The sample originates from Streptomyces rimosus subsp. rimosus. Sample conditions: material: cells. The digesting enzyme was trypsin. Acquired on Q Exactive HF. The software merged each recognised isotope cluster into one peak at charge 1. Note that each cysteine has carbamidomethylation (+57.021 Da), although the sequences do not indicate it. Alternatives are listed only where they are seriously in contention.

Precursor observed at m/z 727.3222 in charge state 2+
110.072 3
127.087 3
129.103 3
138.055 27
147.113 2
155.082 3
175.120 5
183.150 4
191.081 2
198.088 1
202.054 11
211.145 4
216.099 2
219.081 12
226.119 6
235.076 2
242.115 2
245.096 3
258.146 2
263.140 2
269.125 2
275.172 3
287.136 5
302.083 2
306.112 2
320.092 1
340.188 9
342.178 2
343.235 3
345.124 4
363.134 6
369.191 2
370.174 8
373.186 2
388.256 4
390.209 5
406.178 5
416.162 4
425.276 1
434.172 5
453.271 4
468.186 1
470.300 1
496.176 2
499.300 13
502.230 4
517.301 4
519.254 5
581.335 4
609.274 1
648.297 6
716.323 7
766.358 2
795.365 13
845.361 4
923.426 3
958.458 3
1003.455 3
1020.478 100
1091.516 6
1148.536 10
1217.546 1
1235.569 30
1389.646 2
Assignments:
1020.478	y8
1235.569	y11
795.365	y6
219.081	b2
1148.536	y10
370.174	b5-CH4SO
1091.516	y9
648.297	y5
363.134	b4
226.119	int(PQ)
390.209	y3
434.172	b5
175.120	y1
519.254	y4
406.178	a5
345.124	b4-H2O
502.230	y4-NH3
416.162	b5-H2O
155.082	b2-CH4SO
923.426	y7
1003.455	y8-NH3
306.112	b3
373.186	y3-NH3
216.099	int(SQ)
235.076	int(M[Oxidation]S)
242.115	b3-CH4SO
198.088	int(SQ-H2O)
Suggested sequence: AM[Oxidation]SGAPQFEESQR
Confidence in the match: firm
Competing matches: none close
Formula: C59H92N18O23S
Calculated mass: 1452.6303 Da
Mass error: -0.3 ppm
Cleavages seen: 10 of 12
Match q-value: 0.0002
From protein: Thiamine pyrophosphate-containing protein YdaP (ydaP, A0ABY3YWH3)
Protein's organism: Streptomyces rimosus